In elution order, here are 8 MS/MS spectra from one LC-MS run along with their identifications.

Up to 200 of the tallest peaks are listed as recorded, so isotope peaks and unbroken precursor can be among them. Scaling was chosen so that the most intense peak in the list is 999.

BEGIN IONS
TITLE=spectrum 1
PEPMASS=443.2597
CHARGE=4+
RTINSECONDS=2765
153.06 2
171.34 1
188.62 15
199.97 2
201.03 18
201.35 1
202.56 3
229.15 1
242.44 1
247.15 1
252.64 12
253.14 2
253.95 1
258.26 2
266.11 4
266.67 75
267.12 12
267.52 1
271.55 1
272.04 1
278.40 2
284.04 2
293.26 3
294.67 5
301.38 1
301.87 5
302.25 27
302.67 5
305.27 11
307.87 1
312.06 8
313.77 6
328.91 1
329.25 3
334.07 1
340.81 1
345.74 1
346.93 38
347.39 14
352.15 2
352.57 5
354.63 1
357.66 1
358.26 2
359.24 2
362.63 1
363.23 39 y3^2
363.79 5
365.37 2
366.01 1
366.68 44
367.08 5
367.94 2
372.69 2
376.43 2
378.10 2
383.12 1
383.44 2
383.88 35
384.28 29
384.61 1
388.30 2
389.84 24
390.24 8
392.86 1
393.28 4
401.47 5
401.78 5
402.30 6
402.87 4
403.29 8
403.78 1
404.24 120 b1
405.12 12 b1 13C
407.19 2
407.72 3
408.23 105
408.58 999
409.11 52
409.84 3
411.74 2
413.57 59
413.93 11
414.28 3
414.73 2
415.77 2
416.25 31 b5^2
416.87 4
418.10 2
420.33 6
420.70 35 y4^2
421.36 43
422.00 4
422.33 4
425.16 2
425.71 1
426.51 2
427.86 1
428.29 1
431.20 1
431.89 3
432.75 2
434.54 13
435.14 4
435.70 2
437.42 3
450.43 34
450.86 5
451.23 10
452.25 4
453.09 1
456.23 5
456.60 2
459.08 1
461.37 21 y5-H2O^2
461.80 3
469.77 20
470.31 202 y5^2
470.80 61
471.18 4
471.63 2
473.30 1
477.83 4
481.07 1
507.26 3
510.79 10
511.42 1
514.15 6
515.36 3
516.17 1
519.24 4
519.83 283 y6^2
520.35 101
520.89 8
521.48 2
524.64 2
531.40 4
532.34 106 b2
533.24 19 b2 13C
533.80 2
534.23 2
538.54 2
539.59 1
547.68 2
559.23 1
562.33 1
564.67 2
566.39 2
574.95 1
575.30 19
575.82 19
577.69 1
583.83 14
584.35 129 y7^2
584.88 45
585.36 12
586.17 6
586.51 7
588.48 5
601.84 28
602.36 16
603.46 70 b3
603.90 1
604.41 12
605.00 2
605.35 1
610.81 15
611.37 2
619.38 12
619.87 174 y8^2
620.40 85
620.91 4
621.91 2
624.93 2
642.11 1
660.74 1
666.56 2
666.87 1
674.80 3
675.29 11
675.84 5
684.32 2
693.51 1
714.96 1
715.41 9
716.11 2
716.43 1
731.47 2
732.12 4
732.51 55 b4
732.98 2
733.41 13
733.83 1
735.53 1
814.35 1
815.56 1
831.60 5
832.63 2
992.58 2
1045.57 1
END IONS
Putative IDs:
1. [+304.2071]-VQAEVVDHHK[+304.2071], 0.99
Formula: C66[13C]14H130N18[15N]4O22 | Bonds covered: 7 of 9

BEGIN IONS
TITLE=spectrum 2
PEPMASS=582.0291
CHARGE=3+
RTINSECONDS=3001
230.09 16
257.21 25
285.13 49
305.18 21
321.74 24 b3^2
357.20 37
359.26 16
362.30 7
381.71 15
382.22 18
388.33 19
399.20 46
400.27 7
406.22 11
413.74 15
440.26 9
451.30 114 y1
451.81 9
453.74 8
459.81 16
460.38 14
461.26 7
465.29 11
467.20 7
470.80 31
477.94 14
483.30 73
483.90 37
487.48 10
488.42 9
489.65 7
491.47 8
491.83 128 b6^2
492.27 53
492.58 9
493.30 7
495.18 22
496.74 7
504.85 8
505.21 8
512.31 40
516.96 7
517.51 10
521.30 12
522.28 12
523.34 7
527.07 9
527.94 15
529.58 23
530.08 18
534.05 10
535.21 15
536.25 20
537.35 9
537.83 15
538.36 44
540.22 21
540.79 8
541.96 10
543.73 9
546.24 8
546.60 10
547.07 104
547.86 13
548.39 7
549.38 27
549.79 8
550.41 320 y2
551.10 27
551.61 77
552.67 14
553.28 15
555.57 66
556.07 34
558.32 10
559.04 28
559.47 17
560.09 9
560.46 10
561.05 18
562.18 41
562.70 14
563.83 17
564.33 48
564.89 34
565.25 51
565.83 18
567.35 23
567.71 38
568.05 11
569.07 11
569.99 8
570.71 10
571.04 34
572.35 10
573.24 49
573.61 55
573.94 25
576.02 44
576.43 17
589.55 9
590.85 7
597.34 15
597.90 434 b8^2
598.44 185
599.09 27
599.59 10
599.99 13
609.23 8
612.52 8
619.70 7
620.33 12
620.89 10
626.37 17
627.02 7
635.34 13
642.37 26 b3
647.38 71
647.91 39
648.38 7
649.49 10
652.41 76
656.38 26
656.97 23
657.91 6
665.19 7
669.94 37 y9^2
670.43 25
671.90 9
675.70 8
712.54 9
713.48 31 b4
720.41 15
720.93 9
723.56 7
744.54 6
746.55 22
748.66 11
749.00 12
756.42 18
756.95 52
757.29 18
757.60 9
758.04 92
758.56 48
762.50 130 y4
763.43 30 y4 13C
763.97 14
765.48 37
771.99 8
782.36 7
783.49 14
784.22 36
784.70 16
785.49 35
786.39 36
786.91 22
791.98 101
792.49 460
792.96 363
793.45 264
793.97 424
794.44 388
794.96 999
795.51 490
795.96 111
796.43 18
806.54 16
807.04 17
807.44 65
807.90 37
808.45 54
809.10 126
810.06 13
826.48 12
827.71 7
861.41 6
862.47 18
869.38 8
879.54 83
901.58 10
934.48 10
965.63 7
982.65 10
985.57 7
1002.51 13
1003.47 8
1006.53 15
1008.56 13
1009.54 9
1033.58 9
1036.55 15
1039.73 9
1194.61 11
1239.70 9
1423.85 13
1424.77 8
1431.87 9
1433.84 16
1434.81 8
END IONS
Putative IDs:
1. [+304.2071]-TVHALRPDVK[+304.2071], 0.99
Formula: C66[13C]14H136N18[15N]4O20 | Bonds covered: 6 of 9

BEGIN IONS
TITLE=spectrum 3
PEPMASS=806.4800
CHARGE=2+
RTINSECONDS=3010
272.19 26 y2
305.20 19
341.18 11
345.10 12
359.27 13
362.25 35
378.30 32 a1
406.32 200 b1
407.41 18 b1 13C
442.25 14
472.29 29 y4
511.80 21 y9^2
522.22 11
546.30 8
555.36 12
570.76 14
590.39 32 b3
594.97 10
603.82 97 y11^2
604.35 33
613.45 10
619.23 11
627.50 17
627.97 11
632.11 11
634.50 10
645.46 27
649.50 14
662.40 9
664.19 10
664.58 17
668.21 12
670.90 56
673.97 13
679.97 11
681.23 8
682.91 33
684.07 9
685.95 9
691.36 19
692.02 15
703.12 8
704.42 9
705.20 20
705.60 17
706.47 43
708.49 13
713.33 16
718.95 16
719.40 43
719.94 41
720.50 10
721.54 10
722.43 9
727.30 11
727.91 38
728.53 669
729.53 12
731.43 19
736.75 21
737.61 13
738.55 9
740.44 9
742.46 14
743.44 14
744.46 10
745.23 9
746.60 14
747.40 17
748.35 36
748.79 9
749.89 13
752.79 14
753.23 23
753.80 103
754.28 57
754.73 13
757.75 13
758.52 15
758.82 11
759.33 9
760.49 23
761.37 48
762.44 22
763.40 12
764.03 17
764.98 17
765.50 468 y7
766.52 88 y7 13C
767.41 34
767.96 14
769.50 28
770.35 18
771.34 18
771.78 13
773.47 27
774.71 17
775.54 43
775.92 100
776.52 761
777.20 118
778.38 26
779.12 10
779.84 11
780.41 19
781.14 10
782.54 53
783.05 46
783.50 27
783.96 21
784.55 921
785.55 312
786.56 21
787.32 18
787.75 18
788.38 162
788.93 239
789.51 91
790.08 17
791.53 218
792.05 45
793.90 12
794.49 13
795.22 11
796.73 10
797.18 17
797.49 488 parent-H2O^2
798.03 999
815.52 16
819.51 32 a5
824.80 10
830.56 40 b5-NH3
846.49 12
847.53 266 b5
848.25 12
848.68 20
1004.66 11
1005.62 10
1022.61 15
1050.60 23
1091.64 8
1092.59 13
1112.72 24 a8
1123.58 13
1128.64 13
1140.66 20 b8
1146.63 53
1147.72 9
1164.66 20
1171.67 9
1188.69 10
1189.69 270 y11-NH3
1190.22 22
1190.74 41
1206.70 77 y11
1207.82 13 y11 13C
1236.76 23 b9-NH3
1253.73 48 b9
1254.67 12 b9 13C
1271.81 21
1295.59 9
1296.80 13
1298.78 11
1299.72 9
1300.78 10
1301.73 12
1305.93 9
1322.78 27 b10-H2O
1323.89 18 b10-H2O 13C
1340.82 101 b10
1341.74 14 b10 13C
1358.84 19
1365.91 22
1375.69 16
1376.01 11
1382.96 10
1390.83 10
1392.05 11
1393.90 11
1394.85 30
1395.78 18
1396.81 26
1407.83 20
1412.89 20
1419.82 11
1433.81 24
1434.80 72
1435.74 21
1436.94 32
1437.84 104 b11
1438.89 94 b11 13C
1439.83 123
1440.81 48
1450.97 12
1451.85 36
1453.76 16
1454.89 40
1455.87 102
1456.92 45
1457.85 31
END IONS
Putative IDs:
1. [+304.2071]-TPSTRPPVLSPR, 0.99
Formula: C65[13C]7H123N19[15N]2O20 | Bonds covered: 7 of 11

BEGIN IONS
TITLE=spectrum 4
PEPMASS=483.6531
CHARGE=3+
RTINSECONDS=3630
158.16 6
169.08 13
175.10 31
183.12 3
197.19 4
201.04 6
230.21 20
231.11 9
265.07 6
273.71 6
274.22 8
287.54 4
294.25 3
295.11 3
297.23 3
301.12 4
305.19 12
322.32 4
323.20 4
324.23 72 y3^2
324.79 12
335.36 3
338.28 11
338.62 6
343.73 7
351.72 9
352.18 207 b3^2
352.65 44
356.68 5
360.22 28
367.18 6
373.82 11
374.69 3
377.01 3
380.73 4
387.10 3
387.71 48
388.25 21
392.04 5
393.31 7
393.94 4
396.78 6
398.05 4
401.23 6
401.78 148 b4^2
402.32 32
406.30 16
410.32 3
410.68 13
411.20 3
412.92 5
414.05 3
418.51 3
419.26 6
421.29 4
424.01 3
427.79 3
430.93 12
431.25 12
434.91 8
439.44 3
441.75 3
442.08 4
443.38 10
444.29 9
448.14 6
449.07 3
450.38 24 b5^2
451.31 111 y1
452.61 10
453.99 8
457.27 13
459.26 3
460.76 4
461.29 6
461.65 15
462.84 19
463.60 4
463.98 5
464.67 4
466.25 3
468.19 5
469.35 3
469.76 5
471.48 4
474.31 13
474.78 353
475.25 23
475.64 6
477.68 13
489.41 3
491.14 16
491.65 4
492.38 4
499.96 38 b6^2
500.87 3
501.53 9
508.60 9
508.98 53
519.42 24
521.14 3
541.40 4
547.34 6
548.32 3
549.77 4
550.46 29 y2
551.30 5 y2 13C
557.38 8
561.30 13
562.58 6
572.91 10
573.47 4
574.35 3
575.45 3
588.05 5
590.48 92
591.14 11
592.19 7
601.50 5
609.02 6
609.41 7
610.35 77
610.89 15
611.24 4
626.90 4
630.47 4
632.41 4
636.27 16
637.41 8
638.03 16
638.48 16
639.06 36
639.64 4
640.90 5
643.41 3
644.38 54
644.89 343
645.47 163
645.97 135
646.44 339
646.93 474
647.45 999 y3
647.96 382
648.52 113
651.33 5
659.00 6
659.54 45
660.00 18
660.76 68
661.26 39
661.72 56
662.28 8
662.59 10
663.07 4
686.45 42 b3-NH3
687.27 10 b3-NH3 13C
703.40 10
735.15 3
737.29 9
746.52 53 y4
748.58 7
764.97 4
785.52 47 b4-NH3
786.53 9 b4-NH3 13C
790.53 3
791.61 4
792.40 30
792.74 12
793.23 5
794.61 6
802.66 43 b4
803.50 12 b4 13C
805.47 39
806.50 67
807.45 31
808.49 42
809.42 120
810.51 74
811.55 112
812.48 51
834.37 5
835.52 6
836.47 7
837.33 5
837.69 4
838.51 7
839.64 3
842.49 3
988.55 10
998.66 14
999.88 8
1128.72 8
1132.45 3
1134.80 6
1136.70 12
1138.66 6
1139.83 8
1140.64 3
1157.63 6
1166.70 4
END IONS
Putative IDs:
1. [+304.2071]-RIEVPVK[+304.2071], 0.98
Formula: C54[13C]14H119N13[15N]4O16 | Bonds covered: 4 of 6

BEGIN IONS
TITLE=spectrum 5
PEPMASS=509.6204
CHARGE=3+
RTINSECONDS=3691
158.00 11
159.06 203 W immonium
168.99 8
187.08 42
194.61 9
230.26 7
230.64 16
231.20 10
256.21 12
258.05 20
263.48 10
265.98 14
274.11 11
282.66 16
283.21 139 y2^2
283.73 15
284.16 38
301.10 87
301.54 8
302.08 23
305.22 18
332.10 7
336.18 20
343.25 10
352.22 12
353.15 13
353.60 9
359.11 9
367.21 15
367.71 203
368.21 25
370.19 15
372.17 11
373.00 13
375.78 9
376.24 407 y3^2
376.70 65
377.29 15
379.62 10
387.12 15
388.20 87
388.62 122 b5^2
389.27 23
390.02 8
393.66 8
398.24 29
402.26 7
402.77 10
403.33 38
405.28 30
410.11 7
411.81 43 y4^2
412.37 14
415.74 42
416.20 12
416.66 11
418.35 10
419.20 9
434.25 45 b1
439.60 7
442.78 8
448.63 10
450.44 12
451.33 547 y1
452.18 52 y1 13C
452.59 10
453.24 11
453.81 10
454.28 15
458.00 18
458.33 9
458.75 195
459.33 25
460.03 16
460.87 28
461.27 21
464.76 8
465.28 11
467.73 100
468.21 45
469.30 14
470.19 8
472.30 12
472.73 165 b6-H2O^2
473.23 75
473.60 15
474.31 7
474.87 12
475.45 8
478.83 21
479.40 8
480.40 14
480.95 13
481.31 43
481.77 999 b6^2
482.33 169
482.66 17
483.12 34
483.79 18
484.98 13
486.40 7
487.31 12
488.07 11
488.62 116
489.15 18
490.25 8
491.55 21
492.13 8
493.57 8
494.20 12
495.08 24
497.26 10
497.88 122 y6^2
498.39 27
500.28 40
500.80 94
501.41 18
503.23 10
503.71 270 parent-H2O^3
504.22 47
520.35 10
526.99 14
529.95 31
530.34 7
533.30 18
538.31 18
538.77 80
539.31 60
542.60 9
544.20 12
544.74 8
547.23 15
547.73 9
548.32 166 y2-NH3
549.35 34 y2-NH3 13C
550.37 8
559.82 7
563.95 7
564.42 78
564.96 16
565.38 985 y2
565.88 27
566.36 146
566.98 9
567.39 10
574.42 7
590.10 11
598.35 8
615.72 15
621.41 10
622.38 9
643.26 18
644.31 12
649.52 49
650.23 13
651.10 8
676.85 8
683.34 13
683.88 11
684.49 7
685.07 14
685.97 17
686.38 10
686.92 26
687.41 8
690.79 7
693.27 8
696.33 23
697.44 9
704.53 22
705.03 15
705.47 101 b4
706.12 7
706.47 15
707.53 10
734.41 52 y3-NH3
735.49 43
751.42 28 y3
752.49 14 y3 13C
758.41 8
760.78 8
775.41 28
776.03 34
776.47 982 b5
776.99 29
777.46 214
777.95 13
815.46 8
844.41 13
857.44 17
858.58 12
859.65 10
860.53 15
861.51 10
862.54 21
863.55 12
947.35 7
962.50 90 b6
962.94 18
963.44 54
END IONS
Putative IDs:
1. [+304.2071]-EVGDAWNK[+304.2071], 0.99
Formula: C56[13C]14H109N13[15N]4O20 | Bonds covered: 6 of 7

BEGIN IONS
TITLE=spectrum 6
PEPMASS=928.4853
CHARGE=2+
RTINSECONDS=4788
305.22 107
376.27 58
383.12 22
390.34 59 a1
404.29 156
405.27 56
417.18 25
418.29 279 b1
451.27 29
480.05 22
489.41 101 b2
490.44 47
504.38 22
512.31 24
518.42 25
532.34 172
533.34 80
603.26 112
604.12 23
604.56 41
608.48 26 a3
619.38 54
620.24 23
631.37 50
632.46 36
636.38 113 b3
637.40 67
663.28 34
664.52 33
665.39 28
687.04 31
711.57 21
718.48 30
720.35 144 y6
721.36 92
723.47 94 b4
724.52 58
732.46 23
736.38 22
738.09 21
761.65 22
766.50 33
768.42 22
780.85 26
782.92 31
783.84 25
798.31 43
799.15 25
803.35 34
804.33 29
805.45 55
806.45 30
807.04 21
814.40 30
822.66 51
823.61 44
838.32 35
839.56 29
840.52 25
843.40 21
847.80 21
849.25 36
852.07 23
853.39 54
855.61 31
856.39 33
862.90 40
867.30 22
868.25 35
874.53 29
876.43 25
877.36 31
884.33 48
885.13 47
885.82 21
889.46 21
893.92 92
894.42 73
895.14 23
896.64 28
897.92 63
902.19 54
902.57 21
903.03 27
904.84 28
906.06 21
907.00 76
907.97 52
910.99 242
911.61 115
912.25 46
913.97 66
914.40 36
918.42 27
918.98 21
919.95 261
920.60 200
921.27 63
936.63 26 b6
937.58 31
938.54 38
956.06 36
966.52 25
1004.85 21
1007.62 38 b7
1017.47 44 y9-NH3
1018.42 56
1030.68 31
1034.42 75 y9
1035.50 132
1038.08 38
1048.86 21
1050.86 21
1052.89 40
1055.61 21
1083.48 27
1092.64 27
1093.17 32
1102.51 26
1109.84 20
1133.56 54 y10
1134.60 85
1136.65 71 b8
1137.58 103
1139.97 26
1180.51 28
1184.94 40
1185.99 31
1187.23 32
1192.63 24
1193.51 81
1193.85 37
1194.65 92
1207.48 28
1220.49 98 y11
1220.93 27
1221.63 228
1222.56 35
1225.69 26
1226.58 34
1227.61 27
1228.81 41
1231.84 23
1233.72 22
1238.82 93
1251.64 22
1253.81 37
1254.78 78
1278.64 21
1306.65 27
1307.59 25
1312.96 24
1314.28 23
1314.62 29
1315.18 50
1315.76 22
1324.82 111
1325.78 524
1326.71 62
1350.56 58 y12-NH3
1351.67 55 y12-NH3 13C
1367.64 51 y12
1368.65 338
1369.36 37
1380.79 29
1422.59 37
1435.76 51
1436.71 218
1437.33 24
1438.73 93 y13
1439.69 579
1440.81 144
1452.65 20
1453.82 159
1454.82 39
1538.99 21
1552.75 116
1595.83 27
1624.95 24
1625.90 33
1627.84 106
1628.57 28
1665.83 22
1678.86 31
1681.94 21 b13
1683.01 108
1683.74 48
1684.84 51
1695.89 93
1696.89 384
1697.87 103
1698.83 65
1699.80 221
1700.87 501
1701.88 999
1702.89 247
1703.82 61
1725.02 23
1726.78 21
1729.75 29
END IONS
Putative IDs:
1. [+304.2071]-LAFSVNAETWNGSR, 0.90
Formula: C76[13C]7H127N21[15N]2O25 | Bonds covered: 9 of 13

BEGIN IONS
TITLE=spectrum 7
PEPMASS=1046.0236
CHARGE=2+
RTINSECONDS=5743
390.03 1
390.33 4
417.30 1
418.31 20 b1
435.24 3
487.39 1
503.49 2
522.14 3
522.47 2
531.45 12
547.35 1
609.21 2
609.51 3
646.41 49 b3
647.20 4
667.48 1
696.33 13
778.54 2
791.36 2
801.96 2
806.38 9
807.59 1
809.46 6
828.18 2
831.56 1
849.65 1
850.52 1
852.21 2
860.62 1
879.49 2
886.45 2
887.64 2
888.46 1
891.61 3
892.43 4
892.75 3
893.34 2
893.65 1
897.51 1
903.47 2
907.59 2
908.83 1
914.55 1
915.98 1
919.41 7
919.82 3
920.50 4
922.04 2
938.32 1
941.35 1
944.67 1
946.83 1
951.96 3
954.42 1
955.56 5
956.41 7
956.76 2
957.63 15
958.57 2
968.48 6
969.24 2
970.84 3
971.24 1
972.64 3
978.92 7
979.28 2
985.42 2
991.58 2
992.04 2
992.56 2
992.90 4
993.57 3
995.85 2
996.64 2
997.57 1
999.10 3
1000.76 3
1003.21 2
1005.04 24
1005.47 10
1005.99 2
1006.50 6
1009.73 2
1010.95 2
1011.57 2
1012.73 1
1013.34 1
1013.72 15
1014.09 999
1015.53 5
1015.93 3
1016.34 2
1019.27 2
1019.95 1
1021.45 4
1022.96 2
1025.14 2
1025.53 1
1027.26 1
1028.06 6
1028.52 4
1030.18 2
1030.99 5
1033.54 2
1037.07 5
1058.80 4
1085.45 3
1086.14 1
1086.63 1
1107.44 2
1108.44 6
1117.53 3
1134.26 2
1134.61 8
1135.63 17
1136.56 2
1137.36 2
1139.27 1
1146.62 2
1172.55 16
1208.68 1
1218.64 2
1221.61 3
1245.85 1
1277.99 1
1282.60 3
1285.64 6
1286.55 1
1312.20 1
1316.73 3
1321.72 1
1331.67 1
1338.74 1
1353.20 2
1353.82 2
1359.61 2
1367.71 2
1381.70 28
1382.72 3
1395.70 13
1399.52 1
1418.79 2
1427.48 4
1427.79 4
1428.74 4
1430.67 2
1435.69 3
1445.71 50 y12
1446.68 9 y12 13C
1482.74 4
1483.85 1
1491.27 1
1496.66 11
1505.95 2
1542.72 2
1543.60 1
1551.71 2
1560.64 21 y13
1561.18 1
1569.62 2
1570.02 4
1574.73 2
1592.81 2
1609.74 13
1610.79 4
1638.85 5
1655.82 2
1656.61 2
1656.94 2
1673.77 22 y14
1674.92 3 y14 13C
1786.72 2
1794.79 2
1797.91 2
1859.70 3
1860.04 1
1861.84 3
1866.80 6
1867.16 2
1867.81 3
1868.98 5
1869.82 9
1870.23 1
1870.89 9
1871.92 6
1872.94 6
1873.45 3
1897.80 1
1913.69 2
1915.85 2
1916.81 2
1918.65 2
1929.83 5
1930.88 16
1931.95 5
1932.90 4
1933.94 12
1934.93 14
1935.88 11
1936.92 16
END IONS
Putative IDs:
1. [+304.2071]-LLDC[+57.0215]LSEM[+15.9949]LSSSPYR, 0.90
Formula: C83[13C]7H148N20[15N]2O30S2 | Bonds covered: 3 of 14

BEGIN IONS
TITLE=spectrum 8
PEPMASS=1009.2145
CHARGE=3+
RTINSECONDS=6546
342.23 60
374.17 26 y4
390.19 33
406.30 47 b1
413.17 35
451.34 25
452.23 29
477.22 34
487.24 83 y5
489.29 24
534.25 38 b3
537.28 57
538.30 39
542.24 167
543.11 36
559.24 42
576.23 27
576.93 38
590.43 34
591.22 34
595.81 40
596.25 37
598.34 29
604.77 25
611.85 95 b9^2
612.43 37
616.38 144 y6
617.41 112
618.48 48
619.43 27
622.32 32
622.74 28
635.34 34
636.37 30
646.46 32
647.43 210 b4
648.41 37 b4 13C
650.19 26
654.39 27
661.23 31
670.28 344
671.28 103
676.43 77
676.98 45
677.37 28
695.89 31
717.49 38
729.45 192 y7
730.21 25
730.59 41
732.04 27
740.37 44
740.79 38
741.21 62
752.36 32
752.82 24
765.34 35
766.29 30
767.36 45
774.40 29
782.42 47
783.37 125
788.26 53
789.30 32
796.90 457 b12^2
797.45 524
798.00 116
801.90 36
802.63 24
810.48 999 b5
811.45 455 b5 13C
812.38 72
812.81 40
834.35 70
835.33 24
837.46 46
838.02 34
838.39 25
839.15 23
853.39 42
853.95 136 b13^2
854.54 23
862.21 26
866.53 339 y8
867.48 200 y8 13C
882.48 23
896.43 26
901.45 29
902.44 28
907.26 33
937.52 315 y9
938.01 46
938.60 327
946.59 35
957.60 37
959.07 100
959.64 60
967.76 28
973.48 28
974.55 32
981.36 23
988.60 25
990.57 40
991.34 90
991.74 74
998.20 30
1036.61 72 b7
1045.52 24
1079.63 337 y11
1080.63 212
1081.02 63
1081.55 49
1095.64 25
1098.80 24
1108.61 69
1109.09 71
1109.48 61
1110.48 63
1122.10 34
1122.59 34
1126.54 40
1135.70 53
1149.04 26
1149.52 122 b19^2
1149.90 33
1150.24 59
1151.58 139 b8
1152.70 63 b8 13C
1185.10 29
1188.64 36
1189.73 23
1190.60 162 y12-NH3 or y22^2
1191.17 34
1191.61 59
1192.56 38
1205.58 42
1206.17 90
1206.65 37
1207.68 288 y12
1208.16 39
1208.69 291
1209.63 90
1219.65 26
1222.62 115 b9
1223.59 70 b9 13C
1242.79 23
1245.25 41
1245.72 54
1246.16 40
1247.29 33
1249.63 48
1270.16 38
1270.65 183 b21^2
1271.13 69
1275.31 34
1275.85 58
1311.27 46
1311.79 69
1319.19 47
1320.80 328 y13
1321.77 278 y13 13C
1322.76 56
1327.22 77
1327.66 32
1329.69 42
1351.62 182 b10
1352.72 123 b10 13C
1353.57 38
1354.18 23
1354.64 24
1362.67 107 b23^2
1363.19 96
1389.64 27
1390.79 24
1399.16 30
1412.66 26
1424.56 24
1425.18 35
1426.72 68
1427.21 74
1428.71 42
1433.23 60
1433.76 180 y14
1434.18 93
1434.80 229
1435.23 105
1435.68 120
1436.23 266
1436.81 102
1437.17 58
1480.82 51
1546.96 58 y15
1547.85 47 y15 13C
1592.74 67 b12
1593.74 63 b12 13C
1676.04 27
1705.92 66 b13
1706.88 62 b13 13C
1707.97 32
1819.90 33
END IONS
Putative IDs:
1. [+304.2071]-TAGLYPEDAEQLLLQAAAHLELAGAR, 0.99
Formula: C128[13C]7H218N34[15N]2O42 | Bonds covered: 20 of 25

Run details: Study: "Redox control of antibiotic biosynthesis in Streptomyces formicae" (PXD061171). The sample originates from Streptomyces formicae. The sample: material: whole-cell biomass; medium: SFM agar; time: 5 days growth. The proteins were cleaved with trypsin. The instrument in this experiment was Orbitrap Eclipse; ions were fragmented by CID. Fragments were measured at unit resolution, so match them within 0.5 m/z.